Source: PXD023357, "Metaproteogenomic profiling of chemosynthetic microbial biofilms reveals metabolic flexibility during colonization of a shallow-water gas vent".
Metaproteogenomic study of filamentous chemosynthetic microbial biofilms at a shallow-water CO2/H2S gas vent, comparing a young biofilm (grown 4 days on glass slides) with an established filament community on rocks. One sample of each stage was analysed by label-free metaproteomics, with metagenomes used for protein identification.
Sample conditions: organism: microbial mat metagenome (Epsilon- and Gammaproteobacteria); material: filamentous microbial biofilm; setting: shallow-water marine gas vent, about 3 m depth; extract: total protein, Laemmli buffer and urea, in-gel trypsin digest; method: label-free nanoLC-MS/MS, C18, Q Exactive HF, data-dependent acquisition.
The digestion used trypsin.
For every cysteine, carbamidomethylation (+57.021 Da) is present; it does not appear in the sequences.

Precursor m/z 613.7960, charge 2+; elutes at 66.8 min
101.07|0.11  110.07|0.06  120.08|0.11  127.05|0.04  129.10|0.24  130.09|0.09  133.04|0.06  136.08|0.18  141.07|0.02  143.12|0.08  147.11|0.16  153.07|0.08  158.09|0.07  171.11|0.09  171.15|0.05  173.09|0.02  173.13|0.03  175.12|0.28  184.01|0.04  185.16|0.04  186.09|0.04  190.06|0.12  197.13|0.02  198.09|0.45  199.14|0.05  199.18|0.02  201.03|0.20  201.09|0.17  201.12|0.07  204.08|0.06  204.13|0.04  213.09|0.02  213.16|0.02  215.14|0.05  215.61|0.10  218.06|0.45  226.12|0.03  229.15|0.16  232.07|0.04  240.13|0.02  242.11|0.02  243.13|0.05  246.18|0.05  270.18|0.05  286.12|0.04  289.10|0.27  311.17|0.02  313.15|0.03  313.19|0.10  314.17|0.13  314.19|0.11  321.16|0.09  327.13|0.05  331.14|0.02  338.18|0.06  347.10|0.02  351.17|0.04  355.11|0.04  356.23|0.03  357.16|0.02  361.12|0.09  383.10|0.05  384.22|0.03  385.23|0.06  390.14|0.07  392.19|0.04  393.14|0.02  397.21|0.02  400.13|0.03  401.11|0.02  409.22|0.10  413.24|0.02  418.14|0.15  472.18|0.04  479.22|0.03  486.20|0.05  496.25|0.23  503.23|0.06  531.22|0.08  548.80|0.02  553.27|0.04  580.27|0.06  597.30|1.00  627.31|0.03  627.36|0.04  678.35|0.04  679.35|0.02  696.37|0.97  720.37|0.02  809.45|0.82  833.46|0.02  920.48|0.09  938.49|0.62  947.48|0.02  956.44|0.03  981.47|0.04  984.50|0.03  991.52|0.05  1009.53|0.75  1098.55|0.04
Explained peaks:
m/z 175.12: y1 +R
m/z 338.18: y2 +Y
m/z 409.22: y3 +A
m/z 496.25: y4 +S
m/z 597.30: y5 +T
m/z 696.37: y6 +V
m/z 809.45: y7 +L
m/z 938.49: y8 +E
m/z 1009.53: y9 +A
m/z 218.06: b2 +GC
m/z 289.10: b3 +A
m/z 418.14: b4 +E
m/z 531.22: b5 +L
m/z 158.09: y1-NH3
m/z 321.16: y2-NH3
m/z 392.19: y3-NH3
m/z 479.22: y4-NH3
m/z 580.27: y5-NH3
m/z 678.35: y6-H2O
m/z 679.35: y6-NH3
m/z 920.48: y8-H2O
m/z 991.52: y9-H2O
m/z 400.13: b4-H2O
m/z 190.06: a2
m/z 390.14: a4
m/z 503.23: a5
m/z 173.09: internal AE-CO
m/z 173.13: internal VT-CO
m/z 185.16: internal LV-CO
m/z 201.09: internal AE
m/z 201.12: internal VT
m/z 204.08: internal CA-CO
m/z 213.16: internal LV
m/z 215.14: internal EL-CO
m/z 232.07: internal CA
m/z 243.13: internal EL
m/z 314.17: internal AEL
m/z 361.12: internal CAE
m/z 413.24: internal AELV
m/z 133.04: Imm-C(cam)
m/z 136.08: Imm-Y
Candidate: GCAELVTSAYR
Estimated confidence: 99%
Runners-up: n/a
Precursor error: +1.1 ppm
Matched intensity: 68%
Backbone bonds with an ion: 9 of 10
Precursor neutral mass: 1225.577 Da